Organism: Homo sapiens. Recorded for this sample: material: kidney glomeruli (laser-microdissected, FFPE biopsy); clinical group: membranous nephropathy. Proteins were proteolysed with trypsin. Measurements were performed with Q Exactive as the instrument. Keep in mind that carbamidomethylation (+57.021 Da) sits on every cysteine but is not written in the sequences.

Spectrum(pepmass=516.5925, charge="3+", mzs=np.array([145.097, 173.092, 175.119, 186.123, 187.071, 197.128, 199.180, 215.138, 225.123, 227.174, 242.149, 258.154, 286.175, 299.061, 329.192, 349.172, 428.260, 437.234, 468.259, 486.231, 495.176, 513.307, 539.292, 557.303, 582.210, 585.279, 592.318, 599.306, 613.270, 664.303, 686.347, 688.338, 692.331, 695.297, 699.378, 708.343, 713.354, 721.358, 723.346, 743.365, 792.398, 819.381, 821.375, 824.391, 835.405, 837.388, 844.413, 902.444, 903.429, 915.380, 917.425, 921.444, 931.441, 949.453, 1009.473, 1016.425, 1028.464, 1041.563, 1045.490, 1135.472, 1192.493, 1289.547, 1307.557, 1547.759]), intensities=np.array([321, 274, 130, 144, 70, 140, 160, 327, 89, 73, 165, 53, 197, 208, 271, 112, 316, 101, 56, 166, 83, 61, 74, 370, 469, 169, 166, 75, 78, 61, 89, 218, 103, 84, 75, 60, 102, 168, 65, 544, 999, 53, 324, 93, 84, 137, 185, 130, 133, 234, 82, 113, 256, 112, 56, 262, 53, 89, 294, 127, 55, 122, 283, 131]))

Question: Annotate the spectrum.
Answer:
186.12 → b_2
349.17 → y_3
468.26 → b_5
486.23 → y_4
599.31 → y_5
688.34 → b_7
692.33 → b_13-H2O++
713.35 → y_6
835.41 → b_8
931.44 → b_9-H2O
949.45 → b_9
1045.49 → b_10-NH3
1547.76 → prec

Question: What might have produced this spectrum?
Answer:
1) KGPQGYGFNLHSDK: 99%

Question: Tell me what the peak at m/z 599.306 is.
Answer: The ion y_5 accounts for m/z 599.306: the last 5 residues (LHSDK), charge 1+.

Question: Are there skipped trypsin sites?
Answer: The count is 1, after K1.

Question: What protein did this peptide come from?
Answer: Na(+)/H(+) exchange regulatory cofactor NHE-RF2 (NHERF2, Q15599), residues 156 to 169.

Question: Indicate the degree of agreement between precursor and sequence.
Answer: Computed m/z 516.5916, giving +1.8 ppm error.